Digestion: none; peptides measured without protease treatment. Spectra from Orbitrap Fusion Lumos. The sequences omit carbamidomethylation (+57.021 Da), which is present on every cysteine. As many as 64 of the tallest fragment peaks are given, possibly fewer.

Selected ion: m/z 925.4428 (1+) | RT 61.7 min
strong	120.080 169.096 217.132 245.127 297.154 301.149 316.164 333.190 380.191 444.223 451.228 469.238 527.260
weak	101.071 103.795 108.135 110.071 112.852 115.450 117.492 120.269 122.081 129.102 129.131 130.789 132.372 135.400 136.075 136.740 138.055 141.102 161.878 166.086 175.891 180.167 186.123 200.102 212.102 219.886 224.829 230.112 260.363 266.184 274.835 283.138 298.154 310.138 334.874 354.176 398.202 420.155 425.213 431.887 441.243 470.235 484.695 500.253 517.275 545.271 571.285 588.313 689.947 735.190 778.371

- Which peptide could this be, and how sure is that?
  FPAQTASGF
Confidence: 0.99
Alternatives: nothing close

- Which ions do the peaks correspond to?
  * 101.071 = immonium Q
* 120.080 = immonium F
* 166.086 = y1
* 217.132 = a2
* 245.127 = b2
* 283.138 = internal-AQT-H2O
* 297.154 = internal-PAQ
* 301.149 = internal-AQT
* 310.138 = y3
* 316.164 = b3
* 398.202 = internal-PAQT
* 444.223 = b4
* 469.238 = internal-PAQTA
* 517.275 = a5
* 527.260 = b5-H2O
* 545.271 = b5
* 778.371 = y8